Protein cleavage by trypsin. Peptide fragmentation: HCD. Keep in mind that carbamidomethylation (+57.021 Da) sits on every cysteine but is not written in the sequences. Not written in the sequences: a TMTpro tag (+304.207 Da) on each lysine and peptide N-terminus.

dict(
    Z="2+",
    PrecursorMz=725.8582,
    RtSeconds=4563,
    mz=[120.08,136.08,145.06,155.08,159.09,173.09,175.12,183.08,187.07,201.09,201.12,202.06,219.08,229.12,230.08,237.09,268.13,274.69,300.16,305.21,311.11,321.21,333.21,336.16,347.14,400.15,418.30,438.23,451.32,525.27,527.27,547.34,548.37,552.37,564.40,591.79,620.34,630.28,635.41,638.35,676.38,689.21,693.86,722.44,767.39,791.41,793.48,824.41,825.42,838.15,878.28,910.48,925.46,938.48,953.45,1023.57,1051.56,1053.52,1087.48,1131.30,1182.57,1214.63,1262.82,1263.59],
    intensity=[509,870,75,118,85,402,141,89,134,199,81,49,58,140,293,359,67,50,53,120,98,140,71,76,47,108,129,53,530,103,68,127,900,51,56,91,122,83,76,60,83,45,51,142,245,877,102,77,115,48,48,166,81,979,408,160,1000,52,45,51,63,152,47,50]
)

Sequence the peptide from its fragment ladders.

Precursor m/z 725.8582, charge 2+, neutral mass 1449.702 Da.

From a start of one proton (1.007), the b ions read from the N-terminal end:
b1 418.30: +417.29 = L/I with the terminal +304.21
b2 547.34: +129.04 = E
b3 676.38: +129.04 = E
b4 791.41: +115.03 = D
b5 938.48: +147.07 = F
b6 1051.56: +113.08 = L/I
b7 1214.63: +163.07 = Y
Gap between the last b ion and the whole peptide (MH+, less water): 218.07 = a gap consistent with A + M(+15.99), or M + S

Result: LEEDFLY{218.07}, incomplete where a mass is shown. L stands for leucine or isoleucine, which have the same mass.

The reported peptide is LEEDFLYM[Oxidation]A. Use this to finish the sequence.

218.07 Da is M[Oxidation]A, whose residues add up to 218.073.
Calculated mass 1449.702 Da; observed 1449.702 Da.

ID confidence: 99%
Annotation: 120.08 Imm-F, 136.08 Imm-Y, 173.09 y2-CH4SO, 219.08 y2-H2O, 237.09 y2, 305.21 cleaved tag, 311.11 internal YM[Oxidation], 336.16 y3-CH4SO, 400.15 y3, 418.30 b1, 547.34 b2, 676.38 b3, 693.86 precursor-CH4SO++, 791.41 b4, 910.48 a5, 938.48 b5, 1023.57 a6, 1051.56 b6, 1214.63 b7